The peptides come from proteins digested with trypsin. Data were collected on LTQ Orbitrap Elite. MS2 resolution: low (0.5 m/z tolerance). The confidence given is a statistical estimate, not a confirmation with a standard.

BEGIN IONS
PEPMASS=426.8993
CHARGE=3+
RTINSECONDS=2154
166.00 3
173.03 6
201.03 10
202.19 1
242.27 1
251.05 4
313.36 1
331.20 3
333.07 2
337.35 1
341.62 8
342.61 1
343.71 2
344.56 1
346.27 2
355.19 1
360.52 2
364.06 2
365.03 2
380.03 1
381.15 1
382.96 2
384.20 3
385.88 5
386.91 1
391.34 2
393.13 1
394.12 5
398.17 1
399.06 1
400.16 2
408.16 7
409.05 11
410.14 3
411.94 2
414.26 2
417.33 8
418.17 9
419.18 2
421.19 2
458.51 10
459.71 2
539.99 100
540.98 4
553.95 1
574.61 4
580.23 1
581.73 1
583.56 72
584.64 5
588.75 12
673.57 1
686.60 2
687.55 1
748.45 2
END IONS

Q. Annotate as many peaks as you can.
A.
539.99 y8++
583.56 y9++
458.51 y7++
201.03 b2
417.33 b7++
408.16 b7-H2O++
173.03 a2
331.20 y2
364.06 b3
346.27 b3-H2O

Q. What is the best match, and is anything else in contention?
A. ISYEIVQDRR
Confidence: 99%

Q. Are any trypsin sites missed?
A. 1 left uncut: after R9.